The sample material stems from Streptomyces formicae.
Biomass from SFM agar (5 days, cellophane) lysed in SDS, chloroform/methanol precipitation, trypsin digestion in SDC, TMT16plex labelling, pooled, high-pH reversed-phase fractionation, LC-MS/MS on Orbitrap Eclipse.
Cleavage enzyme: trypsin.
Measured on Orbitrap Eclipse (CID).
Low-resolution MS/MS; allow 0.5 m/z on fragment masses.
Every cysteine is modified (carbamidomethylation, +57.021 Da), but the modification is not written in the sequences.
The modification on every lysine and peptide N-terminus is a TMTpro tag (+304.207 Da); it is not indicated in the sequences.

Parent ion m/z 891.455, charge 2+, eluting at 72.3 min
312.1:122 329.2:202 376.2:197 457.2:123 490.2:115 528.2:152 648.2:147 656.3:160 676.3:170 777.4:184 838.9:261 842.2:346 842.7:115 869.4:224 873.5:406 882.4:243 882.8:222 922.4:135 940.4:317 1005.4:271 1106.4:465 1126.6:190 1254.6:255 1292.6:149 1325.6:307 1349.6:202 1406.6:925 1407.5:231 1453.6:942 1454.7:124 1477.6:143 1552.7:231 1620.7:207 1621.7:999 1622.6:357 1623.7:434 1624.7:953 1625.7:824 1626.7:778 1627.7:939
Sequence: AGGWTYWQAGAPGR
Confidence: 99%
Alternatives: none found
Calculated monoisotopic mass: 1780.8970 Da
Cleavages seen: 10 of 13
Taxon: Streptomyces formicae
Precursor neutral mass: 1780.895 Da
Order not fixed by the main ion series: G10-A11, P12-R14
Peak assignments:
* 329.2 = y3 +PGR
* 457.2 = y5 +GA
* 528.2 = y6 +A
* 656.3 = y7 +Q
* 842.2 = y8 +W
* 1005.4 = y9 +Y
* 1106.4 = y10 +T
* 1292.6 = y11 +W
* 1349.6 = y12 +G
* 1406.6 = y13 +G
* 376.2 = b1 +A
* 490.2 = b3 +GG
* 676.3 = b4 +W
* 777.4 = b5 +T
* 940.4 = b6 +Y
* 1126.6 = b7 +W
* 1254.6 = b8 +Q
* 1325.6 = b9 +A
* 1453.6 = b11 +GA
* 312.1 = y3-NH3
* 922.4 = b6-H2O
* 648.2 = a4
* 882.4 = precursor-H2O++
* 1407.5 = y13 iso1
* 1454.7 = b11 iso1